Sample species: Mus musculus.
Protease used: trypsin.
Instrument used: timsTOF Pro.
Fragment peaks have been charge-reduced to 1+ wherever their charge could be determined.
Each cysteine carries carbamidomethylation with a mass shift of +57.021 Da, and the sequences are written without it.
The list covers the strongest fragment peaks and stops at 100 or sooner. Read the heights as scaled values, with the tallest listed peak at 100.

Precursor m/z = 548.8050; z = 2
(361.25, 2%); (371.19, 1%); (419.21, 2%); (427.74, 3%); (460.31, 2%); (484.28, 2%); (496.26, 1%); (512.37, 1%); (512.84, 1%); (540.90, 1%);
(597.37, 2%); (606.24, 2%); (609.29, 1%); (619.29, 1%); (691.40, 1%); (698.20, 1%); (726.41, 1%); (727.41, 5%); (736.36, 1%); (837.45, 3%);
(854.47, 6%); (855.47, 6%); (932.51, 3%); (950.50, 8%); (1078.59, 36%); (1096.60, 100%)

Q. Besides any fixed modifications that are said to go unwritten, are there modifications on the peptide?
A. Yes, specifically hydroxyisobutyrylation on K7.

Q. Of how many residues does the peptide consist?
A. 8 residues.

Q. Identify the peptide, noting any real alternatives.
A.
#1 EIQEHVK[+86.0368]K	0.90

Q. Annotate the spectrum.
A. 361.25 [y2]; 371.19 [b3]; 427.74 [y6++]; 460.31 [y3]; 484.28 [y7++]; 597.37 [y4]; 619.29 [b5-H2O]; 726.41 [y5]; 736.36 [b6]; 837.45 [y6-NH3]; 854.47 [y6]; 855.47 [y6 M+1]; 950.50 [b7]; 1096.60 [p]

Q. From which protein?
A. Acyl-coenzyme A synthetase ACSM3, mitochondrial (Acsm3, Q3UNX5), residues 535 to 542.